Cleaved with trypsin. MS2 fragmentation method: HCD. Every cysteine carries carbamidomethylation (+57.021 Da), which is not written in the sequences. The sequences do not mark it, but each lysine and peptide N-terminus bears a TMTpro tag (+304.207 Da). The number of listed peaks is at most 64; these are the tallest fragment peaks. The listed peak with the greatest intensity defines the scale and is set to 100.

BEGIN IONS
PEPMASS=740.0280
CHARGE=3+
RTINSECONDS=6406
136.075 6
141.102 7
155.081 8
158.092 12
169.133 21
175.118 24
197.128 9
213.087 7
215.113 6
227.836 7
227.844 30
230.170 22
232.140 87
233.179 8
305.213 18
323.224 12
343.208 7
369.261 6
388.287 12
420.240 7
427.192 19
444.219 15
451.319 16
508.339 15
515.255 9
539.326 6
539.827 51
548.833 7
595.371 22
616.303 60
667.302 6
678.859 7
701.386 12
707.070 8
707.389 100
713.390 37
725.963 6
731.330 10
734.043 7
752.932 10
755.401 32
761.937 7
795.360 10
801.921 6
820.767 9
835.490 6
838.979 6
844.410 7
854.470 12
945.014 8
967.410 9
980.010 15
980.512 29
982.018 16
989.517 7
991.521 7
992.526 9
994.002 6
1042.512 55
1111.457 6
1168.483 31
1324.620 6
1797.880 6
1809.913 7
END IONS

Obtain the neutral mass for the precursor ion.
Multiplying (m/z − 1.00728) by 3 gives a neutral mass of 2217.062 Da.

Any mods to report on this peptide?
No reportable modification.

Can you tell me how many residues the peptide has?
16 amino acid residues.

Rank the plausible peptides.
  DSCQGDSGGPVVCSGK | 0.99

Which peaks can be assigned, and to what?
451.319: y1+; 508.339: y2+; 595.371: y3+; 755.401: y4+; 854.470: y5+; 420.240: b1+; 667.302: b3+; 795.360: b4+; 967.410: b6+; 1111.457: b8+; 1168.483: b9+; 305.213: tag ion

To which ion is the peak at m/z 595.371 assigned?
The ion y3+ gives the peak at m/z 595.371; it corresponds to the last 3 residues (SGK), charge 1+.

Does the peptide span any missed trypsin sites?
No missed cleavages.

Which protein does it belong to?
Serine protease 1 (PRSS1, P00760, Bos taurus), residues 194 to 209.

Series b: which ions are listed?
b1, b3, b4, b6, b8 and b9.